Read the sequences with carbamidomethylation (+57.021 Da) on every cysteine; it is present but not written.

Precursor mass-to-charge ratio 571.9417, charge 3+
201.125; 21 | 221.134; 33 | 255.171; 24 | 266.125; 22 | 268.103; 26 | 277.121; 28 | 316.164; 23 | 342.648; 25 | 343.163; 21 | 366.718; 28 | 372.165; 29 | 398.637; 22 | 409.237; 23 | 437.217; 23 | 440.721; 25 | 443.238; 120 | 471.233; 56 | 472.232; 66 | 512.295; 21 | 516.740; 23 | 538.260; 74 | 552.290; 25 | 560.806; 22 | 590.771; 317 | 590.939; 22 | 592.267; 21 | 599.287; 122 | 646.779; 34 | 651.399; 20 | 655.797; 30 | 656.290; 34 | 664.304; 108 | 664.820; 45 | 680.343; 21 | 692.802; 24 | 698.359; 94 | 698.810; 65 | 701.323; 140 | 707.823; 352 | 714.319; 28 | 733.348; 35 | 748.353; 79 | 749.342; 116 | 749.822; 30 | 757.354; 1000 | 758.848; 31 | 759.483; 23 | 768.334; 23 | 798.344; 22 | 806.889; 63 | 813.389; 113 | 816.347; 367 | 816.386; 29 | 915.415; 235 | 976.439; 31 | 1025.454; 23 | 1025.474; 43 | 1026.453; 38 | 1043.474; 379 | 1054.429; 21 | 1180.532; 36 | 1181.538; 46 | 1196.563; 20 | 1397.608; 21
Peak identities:
  437.217 y3 +FDR
  538.260 y4 +T
  701.323 y5 +Y
  816.347 y6 +D
  915.415 y7 +V
  1043.474 y8 +Q
  1180.532 y9 +H
  590.771 y9^2
  664.304 y10^2 +F
  707.823 y11^2 +S
  757.354 y12^2 +V
  806.889 y13^2 +V
  201.125 b2 +TV
  342.648 y5-17^2
  798.344 y6-18
  1025.474 y8-18
  1026.453 y8-17
  655.797 y10-17^2
  1397.608 y11-17
  698.810 y11-18^2
  748.353 y12-18^2
  266.125 internal HQ
  343.163 internal QVD
  372.165 internal SFH
  471.233 internal VSFH
  1181.538 y9 isotope
Possible sequences:
- TVVSFHQVDYTFDR (almost certain, 99%)
Modifications: none | Formula: C78H112N20O24 | Calculated monoisotopic mass: 1712.8158 Da | Precursor mass error: -7.3 ppm | Matched intensity: 71% | Backbone bonds with an ion: 11 of 13 | Taxon: Homo sapiens | Stretches of unproven order: F12-R14

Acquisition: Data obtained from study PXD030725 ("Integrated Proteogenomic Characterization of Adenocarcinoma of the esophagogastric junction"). The sample was sourced from Homo sapiens. The sample: material: esophagogastric junction tissue. The protein sample was treated with trypsin for digestion. Acquired on autoflex.